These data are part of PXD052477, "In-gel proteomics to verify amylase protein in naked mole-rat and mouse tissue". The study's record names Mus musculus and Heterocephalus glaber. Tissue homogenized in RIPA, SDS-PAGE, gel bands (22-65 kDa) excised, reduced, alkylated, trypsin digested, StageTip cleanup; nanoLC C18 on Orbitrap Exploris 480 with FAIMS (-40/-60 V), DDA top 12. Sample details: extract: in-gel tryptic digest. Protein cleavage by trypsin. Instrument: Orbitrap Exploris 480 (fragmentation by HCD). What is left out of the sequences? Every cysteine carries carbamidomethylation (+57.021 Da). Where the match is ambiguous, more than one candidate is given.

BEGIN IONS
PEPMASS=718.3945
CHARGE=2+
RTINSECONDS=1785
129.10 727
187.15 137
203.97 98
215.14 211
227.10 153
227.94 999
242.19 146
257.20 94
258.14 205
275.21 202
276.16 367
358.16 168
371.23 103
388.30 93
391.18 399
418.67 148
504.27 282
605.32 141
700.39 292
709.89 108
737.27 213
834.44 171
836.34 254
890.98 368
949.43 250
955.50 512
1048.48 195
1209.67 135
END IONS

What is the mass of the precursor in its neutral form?
1434.774 Da, i.e. (m/z − 1.00728) × 2.

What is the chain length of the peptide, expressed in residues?
Its length is 12 residues.

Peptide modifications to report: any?
None to report.

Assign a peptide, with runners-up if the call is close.
PEEEDHVLVLKK
Certainty: very strong, 99%

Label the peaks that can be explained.
129.10 -> y_1-H2O, 836.34 -> b_7, 949.43 -> b_8, 737.27 -> b_6, 275.21 -> y_2, 227.10 -> b_2, 418.67 -> b_7++, 1209.67 -> y_10, 709.89 -> precursor-NH3++, 257.20 -> y_2-H2O, 388.30 -> y_3

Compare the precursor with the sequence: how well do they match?
The theoretical value, m/z 718.3932, yields a relative error of +1.8 ppm.

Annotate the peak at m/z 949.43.
That's b_8 at m/z 949.43, in other words the first 8 residues (PEEEDHVL), charge 1+.

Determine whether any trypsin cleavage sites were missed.
Yes; the enzyme missed 1, after K11.

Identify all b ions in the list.
b2, b6, b7 and b8.